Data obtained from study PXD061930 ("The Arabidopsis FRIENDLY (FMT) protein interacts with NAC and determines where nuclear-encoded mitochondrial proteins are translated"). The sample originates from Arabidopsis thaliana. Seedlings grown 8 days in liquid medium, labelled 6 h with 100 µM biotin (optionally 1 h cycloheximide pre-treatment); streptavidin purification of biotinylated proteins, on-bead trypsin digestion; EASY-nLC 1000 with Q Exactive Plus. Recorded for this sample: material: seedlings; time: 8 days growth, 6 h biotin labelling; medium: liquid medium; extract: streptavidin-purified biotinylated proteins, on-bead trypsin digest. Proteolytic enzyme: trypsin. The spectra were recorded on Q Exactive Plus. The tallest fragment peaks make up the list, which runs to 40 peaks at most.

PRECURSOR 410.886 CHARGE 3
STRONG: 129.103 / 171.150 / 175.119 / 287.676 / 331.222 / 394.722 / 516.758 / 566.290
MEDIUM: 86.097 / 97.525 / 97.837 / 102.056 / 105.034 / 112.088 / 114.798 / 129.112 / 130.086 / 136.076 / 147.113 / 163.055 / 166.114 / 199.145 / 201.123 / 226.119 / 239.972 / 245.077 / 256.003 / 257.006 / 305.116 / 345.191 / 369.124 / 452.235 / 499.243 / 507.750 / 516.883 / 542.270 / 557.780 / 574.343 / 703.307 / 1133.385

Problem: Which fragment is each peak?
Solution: y_1 = 175.119; y_2 = 331.222; y_2^2 = 166.114; y_4 = 574.343; y_4^2 = 287.676; y_5^2 = 345.191; y_6^2 = 394.722; y_7^2 = 452.235; y_8^2 = 516.758; y_9^2 = 566.290; b_2 = 199.145; y_8-H2O^2 = 507.750; y_9-NH3^2 = 557.780; a_2 = 171.150; internal-ED = 245.077; imm E = 102.056; imm R-NH3 = 112.088

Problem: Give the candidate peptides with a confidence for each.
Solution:
  VVEDVDKDRR | 99%

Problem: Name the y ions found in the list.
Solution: y1, y2, y4, y5, y6, y7, y8 and y9.